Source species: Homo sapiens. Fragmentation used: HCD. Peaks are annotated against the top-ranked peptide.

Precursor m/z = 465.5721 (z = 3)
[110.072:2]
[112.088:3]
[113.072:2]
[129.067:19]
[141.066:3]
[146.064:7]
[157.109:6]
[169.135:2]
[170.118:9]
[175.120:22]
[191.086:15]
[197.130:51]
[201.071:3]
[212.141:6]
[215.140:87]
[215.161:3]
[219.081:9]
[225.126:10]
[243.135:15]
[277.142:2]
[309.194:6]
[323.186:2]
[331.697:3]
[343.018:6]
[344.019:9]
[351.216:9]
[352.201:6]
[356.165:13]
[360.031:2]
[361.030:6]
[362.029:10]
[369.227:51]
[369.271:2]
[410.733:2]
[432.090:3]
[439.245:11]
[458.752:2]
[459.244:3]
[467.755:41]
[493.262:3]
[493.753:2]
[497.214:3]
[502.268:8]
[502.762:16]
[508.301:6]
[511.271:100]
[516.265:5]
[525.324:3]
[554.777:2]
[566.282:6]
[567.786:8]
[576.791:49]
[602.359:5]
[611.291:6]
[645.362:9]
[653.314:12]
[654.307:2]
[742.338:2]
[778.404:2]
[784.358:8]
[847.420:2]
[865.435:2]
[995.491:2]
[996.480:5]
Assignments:
175.120 y1
369.227 y3
525.324 y4
331.697 y5 2+
410.733 y7 2+
439.245 y8 2+
467.755 y9 2+
511.271 y10 2+
576.791 y11 2+
243.135 b2
157.109 y1-H2O
351.216 y3-H2O
352.201 y3-NH3
508.301 y4-NH3
645.362 y5-NH3
323.186 y5-NH3 2+
458.752 y9-H2O 2+
459.244 y9-NH3 2+
502.268 y10-H2O 2+
502.762 y10-NH3 2+
567.786 y11-H2O 2+
225.126 b2-H2O
356.165 b3-H2O
215.140 a2
191.086 int MS-CO
201.071 int MS-H2O
219.081 int MS
110.072 imm(H)
112.088 imm(R-NH3)
Ranked matches:
  EIMSGGGTHRPPR	almost certain
Chemical formula: C57H95N21O18S; Precursor mass error: +4.3 ppm; Backbone bonds with an ion: 9 of 12; Source protein: Unconventional myosin-If (MYO1F, O00160); Residues: 970-982; Protein's organism: Homo sapiens; Measured neutral mass: 1393.694 Da